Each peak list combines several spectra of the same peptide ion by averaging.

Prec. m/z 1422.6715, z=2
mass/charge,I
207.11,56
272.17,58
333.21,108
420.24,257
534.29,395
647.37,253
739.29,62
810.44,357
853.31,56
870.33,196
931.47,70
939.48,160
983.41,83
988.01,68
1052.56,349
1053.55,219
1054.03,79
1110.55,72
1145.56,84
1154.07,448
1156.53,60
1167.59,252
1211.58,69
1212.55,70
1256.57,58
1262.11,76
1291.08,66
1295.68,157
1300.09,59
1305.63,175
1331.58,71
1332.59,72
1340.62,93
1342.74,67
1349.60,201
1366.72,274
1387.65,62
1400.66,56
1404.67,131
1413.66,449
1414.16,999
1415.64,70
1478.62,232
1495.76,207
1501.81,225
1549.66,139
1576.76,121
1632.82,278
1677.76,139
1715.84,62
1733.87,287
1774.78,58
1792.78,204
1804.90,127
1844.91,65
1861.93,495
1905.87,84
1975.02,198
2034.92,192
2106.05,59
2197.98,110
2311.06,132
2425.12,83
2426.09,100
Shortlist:
1. AYSTDSNMLGATHEAKDLEYLNSSVK | 99%
Mods: none | Elemental formula: C121H190N32O45S | Monoisotopic mass: 2843.3284 Da | Intensity explained: 88% | Protein: Argininosuccinate synthase (argG, P0A6E4) | Species: Escherichia coli | Residues the ladder does not order: A1-Y2, V25-K26
Peak identities: 333.21 is y3, 420.24 is y4, 534.29 is y5, 647.37 is y6, 810.44 is y7, 939.48 is y8, 1052.56 is y9, 1167.59 is y10, 1295.68 is y11, 1366.72 is y12, 1495.76 is y13, 1632.82 is y14, 1733.87 is y15, 1804.90 is y16, 1861.93 is y17, 931.47 is y17(2+), 1975.02 is y18, 988.01 is y18(2+), 2106.05 is y19, 1110.55 is y20(2+), 1154.07 is y21(2+), 1211.58 is y22(2+), 1262.11 is y23(2+), 1305.63 is y24(2+), 739.29 is b7, 870.33 is b8, 983.41 is b9, 1478.62 is b14, 1549.66 is b15, 1677.76 is b16, 1792.78 is b17, 1905.87 is b18, 2034.92 is b19, 2197.98 is b20, 2311.06 is b21, 2425.12 is b22, 1256.57 is b23(2+), 1300.09 is b24(2+), 1844.91 is y17-NH3, 1145.56 is y21-NH3(2+), 853.31 is b8-NH3, 1331.58 is b13-H2O, 1774.78 is b17-H2O, 1291.08 is b24-H2O(2+), 1340.62 is b25-H2O(2+), 207.11 is a2, 1413.66 is prec-H2O(2+), 1414.16 is prec-NH3(2+), 1053.55 is y9 13C, 1332.59 is b13-H2O 13C, 2426.09 is b22 13C

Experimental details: Sample organism: Escherichia coli. Fragmentation mode: HCD.